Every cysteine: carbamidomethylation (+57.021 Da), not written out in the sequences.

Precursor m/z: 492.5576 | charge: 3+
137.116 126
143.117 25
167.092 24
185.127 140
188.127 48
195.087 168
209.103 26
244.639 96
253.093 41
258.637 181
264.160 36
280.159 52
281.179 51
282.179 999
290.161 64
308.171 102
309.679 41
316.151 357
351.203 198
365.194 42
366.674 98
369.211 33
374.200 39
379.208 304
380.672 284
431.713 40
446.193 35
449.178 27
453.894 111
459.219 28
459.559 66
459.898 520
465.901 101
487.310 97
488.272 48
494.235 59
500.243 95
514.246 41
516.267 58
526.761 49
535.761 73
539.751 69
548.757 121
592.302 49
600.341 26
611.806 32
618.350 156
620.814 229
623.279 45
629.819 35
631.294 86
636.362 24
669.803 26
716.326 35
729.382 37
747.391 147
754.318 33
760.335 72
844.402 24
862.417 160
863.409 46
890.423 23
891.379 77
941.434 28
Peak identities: 185.127 is y1; 282.179 is y2; 449.178 is y3; 716.326 is y5; 669.803 is y11²⁺; 195.087 is b2; 308.171 is b3; 379.208 is b4; 516.267 is b5; 258.637 is b5²⁺; 631.294 is b6; 316.151 is b6²⁺; 760.335 is b7; 380.672 is b7²⁺; 891.379 is b8; 446.193 is b8²⁺; 514.246 is b9²⁺; 351.203 is y3-H3PO4; 487.310 is y4-H3PO4; 618.350 is y5-H3PO4; 309.679 is y5-H3PO4²⁺; 747.391 is y6-H3PO4; 374.200 is y6-H3PO4²⁺; 862.417 is y7-H3PO4; 431.713 is y7-H3PO4²⁺; 500.243 is y8-H3PO4²⁺; 535.761 is y9-H3PO4²⁺; 592.302 is y10-H3PO4²⁺; 620.814 is y11-H3PO4²⁺; 290.161 is b3-H2O; 548.757 is b10-H3PO4²⁺; 167.092 is a2; 488.272 is a5; 459.898 is prec-H3PO4³⁺; 209.103 is internal AH; 253.093 is internal HD; 863.409 is y7-H3PO4 13C
Top hit: HGLAHDEMK[Label:13C(6)15N(2)]S[Phospho]PR[Label:13C(6)15N(4)] (99%)
Molecular formula: C45[13C]12H93N14[15N]6O21PS
Monoisotopic mass: 1474.6507 Da
Error: +0.2 ppm
Matched intensity: 79%
Bond coverage: 11 of 11
Protein: Thyroid hormone receptor-associated protein 3 (THRAP3, Q9Y2W1)
Location: 689-700
Order taken from the database: none

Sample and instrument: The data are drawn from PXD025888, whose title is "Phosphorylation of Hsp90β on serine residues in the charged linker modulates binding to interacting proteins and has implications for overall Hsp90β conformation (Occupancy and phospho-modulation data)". Taxonomy: Homo sapiens. The data come from Orbitrap Fusion.